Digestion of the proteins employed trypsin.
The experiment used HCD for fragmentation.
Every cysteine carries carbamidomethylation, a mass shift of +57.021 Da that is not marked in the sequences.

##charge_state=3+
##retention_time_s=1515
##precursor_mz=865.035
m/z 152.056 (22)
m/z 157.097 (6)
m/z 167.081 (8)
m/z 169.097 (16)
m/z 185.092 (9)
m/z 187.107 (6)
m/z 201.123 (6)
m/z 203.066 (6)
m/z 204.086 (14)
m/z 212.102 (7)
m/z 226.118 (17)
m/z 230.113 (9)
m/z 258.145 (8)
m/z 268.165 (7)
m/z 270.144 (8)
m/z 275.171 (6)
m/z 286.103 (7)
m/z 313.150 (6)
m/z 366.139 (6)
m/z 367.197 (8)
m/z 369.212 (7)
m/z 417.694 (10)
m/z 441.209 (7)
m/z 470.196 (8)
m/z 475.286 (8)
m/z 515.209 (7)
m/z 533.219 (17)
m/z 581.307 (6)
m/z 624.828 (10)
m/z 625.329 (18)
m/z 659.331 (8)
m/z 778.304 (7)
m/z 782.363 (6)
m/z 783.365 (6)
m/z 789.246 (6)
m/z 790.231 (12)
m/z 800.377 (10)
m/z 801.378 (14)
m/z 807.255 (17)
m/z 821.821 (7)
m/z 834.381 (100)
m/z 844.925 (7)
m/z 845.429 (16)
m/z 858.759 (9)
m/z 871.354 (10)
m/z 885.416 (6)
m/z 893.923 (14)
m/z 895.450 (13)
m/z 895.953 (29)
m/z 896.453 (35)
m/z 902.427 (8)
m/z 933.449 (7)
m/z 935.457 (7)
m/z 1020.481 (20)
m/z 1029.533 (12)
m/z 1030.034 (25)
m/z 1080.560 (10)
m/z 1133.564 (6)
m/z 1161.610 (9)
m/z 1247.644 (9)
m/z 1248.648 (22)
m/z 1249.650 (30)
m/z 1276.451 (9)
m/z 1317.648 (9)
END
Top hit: SDNSGCDAPGNSNPSLSVPSSAESEK
Match probability: 90%
Other candidates: none
Elemental formula: C101H161N31O47S | Calculated mass: 2592.0882 Da | Matched intensity: 33% | Backbone bonds with an ion: 7 of 25 | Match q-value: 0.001 | Measured neutral mass: 2592.083 Da | Peptide ends: one end was not made by the enzyme | Order taken from the database: S1-D2, N3-A8, P9-N13, P14-S15, P19-K26
Annotated peaks:
834.381,y8+
417.694,y8++
933.449,y9+
1020.481,y10+
1133.564,y11+
1317.648,y13+
659.331,y13++
893.923,y18++
203.066,b2+
807.255,b8+
1276.451,b13+
258.145,y2-H2O+
885.416,y18-NH3++
789.246,b8-H2O+
790.231,b8-NH3+
226.118,internal APG
470.196,internal PGNSN